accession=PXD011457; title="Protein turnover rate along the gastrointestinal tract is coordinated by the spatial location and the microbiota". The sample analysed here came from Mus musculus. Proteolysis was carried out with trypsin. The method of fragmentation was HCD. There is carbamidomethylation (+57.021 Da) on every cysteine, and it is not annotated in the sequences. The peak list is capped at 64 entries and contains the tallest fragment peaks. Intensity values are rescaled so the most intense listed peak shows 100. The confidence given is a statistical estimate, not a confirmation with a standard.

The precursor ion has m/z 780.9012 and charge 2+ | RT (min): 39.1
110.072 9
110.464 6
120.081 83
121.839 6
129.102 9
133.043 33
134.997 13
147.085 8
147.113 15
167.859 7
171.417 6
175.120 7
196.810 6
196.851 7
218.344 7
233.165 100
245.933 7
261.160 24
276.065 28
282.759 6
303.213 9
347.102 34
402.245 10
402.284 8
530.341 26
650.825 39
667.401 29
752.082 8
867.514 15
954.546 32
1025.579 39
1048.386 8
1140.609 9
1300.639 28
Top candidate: FICDASSLHQVRK
ID confidence: 99%
Chemical formula: C67H109N21O20S | Mass error: +0.0 ppm | Share of listed intensity explained: 84% | Source protein: Translational activator of cytochrome c oxidase 1 (Taco1, Q8K0Z7) | Location: 229-241 | Species: Mus musculus | Stretches of unproven order: F1-I2, S7-L8
Peak identities: 110.072 = imm. H, 120.081 = imm. F, 129.102 = y1-H2O, 133.043 = imm. C(cam), 147.113 = y1, 233.165 = a2, 261.160 = b2, 276.065 = int(CD), 303.213 = y2, 347.102 = int(CDA), 402.284 = y3, 530.341 = y4, 650.825 = y11^2, 667.401 = y5, 867.514 = y7, 954.546 = y8, 1025.579 = y9, 1140.609 = y10, 1300.639 = y11